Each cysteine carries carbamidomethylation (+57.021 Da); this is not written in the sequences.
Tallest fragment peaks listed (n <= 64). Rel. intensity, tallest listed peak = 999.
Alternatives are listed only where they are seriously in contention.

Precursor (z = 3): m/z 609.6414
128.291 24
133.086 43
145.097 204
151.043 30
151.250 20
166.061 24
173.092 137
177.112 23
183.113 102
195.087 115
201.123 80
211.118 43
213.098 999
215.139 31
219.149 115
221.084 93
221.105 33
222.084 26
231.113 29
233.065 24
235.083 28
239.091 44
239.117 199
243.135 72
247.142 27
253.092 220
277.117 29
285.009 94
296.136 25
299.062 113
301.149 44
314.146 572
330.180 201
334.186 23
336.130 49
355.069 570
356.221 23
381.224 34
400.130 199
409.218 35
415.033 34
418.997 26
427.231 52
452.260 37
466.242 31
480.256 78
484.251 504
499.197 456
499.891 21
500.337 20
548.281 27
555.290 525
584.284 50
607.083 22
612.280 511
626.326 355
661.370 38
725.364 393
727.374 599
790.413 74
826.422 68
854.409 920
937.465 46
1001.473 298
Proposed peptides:
- DHM(ox)VLLEFVTAAGITHG, 99%
Modifications: oxidation on M3
Formula: C81H127N21O25S
Precursor mass error: -0.5 ppm
Bonds covered: 14 of 16
Organism: Aequorea victoria
Peak labels: 145.10 [internal-TA-CO], 173.09 [internal-TA], 183.11 [internal-VT-H2O], 195.09 [y2-H2O], 201.12 [internal-VT], 213.10 [y2], 215.14 [internal-IT], 219.15 [internal-FV-CO], 235.08 [b2-H2O], 243.14 [internal-LE], 247.14 [internal-FV], 253.09 [b2], 277.12 [internal-EF], 296.14 [y3-H2O], 301.15 [internal-TAAG], 314.15 [y3], 336.13 [b3-CH4SO], 356.22 [internal-LLE], 400.13 [b3], 409.22 [y4-H2O], 427.23 [y4], 466.24 [y5-H2O], 484.25 [y5], 499.20 [b4], 548.28 [b5-CH4SO], 555.29 [y6], 584.28 [a5], 612.28 [b5], 626.33 [y7], 661.37 [b6-CH4SO], 725.36 [b6], 727.37 [y8], 790.41 [b7-CH4SO], 854.41 [b7], 1001.47 [b8]

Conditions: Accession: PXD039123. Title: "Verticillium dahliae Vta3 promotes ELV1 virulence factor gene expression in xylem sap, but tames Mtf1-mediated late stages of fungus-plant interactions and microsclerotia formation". This one is from Verticillium dahliae JR2. Proteolytic enzyme: trypsin. Instrument = Q Exactive HF. Multiply charged fragments may be listed at their singly charged m/z, since the data were charge-deconvoluted.